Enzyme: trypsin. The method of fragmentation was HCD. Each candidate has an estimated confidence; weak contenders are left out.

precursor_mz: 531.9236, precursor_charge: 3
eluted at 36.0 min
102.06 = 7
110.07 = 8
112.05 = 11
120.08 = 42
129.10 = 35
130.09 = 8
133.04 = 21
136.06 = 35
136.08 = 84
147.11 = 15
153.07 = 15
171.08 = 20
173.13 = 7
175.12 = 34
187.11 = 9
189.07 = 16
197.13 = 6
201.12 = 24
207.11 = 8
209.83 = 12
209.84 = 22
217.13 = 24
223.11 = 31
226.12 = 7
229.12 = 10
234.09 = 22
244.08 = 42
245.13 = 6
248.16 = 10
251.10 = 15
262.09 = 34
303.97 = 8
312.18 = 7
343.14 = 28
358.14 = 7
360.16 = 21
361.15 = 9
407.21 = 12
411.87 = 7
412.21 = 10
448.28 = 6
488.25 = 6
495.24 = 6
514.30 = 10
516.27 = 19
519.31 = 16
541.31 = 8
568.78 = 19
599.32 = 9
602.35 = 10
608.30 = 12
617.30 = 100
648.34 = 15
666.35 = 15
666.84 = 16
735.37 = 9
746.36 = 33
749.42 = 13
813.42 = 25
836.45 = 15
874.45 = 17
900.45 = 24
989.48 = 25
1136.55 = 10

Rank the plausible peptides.
  C(cam)TVPFDKETGFHR	99%

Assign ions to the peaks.
102.06: E immonium; 110.07: H immonium; 120.08: F immonium; 133.04: a1; 173.13: internal TV-28; 175.12: y1; 197.13: internal VP; 201.12: internal TV; 217.13: internal PF-28; 234.09: a2; 244.08: b2-18; 245.13: internal PF; 262.09: b2; 312.18: y2; 343.14: b3-18; 360.16: internal PFD; 361.15: b3; 411.87: y10^3; 412.21: y10^3 M+1; 488.25: internal PFDK; 495.24: y8^2; 516.27: y4; 568.78: y9^2; 608.30: y10-18^2; 666.84: y11^2; 746.36: y6; 874.45: y7; 989.48: y8; 1136.55: y9